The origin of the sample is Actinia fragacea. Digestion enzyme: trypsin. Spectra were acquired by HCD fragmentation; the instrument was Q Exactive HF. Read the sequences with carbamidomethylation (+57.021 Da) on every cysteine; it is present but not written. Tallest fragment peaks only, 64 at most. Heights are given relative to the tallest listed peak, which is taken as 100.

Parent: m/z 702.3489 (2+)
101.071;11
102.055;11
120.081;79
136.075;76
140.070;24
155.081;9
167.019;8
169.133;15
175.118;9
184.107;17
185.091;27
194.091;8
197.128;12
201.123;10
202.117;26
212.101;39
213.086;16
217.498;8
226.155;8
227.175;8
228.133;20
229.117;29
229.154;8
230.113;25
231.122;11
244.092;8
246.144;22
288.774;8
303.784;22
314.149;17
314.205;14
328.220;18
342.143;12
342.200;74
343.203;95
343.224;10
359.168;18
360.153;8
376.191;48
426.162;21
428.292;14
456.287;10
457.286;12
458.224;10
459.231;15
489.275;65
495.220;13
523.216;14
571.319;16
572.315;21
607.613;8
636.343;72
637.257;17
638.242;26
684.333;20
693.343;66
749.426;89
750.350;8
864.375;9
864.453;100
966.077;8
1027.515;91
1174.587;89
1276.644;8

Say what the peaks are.
y1 = 175.12 | y4 = 376.19 | y5 = 489.28 | y6 = 636.34 | y7 = 749.43 | y8 = 864.45 | y9 = 1027.52 | y10 = 1174.59 | b2 = 230.11 | b2-H2O = 212.10 | b2-NH3 = 213.09 | b3-H2O = 359.17 | b3-NH3 = 360.15 | b4-NH3 = 523.22 | b5-H2O = 637.26 | b5-NH3 = 638.24 | a1 = 101.07 | a2 = 202.12 | precursor-H2O++ = 693.34 | int. DL-CO = 201.12 | int. LGG = 228.13 | int. DL = 229.12 | int. FYD = 426.16 | Imm-F = 120.08 | Imm-Y = 136.08

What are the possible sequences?
QTFYDLFLGGSR (very strong, 99%)